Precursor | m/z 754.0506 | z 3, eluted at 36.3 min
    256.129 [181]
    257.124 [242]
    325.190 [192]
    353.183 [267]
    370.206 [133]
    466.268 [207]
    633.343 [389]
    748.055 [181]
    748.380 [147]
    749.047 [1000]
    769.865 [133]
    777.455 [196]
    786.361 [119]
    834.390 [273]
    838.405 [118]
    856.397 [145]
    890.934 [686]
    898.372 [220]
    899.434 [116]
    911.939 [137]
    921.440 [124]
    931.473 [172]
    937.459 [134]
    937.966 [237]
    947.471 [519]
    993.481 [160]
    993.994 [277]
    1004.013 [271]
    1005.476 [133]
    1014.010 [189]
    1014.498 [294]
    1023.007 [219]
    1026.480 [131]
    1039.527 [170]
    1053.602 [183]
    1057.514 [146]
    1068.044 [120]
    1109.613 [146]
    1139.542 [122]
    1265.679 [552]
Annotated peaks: 777.455 = y6, 1053.602 = y8 +LY, 1265.679 = y10 +PD, 633.343 = y10^2, 937.459 = y15^2, 993.994 = y16^2 +L, 1057.514 = b18^2, 256.129 = b3-H2O, 748.055 = precursor-H2O^3, 748.380 = precursor-NH3^3, 937.966 = y15^2+i
Peptide matches: {"SSVLDTILQPDLYPELYKK and a calcium ion in place of two protons (+37.947 Da), position not fixed by the fragments": "possible, 40%"}

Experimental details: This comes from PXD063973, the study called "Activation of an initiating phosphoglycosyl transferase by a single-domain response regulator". Material from Myxococcus xanthus DK 1622 was analysed. Sample details: strain: DK1622 background; material: cells. Enzyme used for proteolysis: trypsin. The instrument in this experiment was Orbitrap Exploris 480; ions were fragmented by HCD.